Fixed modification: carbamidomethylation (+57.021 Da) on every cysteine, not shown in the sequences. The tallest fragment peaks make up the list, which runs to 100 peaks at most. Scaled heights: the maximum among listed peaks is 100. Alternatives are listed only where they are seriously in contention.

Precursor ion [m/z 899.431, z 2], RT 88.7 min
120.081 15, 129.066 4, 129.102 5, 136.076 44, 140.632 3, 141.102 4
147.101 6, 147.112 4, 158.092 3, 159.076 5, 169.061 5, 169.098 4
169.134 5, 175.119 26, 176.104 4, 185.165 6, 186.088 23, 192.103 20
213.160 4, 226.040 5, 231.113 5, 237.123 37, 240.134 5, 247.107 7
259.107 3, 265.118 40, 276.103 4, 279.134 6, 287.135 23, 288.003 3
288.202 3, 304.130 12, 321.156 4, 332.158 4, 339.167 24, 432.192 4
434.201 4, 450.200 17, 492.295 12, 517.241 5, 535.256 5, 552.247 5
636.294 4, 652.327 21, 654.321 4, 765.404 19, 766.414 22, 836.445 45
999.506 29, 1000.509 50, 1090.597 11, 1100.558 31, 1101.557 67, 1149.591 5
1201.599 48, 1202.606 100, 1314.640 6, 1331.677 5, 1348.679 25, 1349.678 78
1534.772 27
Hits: {"YTGQFTTYALCGFIR": 0.99}
Modifications: only the fixed ones; Molecular formula: C83H120N20O23S; Bonds covered: 11 of 14; Measured neutral mass: 1796.847 Da
Assigned peaks:
m/z 1201.599: y_10
m/z 836.445: y_7
m/z 136.076: imm. Y
m/z 265.118: b_2
m/z 237.123: a_2
m/z 1100.558: y_9
m/z 999.506: y_8
m/z 175.119: y_1
m/z 1348.679: y_11
m/z 287.135: int. TGQ
m/z 186.088: int. GQ
m/z 652.327: y_5
m/z 765.404: y_6
m/z 450.200: b_4
m/z 120.081: imm. F
m/z 304.130: b_3-H2O
m/z 492.295: y_4
m/z 247.107: b_2-H2O
m/z 159.076: int. TG
m/z 434.201: int. TGQF
m/z 432.192: b_4-H2O
m/z 288.202: y_2
m/z 158.092: y_1-NH3

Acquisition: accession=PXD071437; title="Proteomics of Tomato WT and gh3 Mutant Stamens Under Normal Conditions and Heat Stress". The sample originates from Solanum lycopersicum. Recorded for this sample: strain: Micro-Tom; material: stamens from 10 mm floral buds. Enzyme: trypsin. MS used: Q Exactive.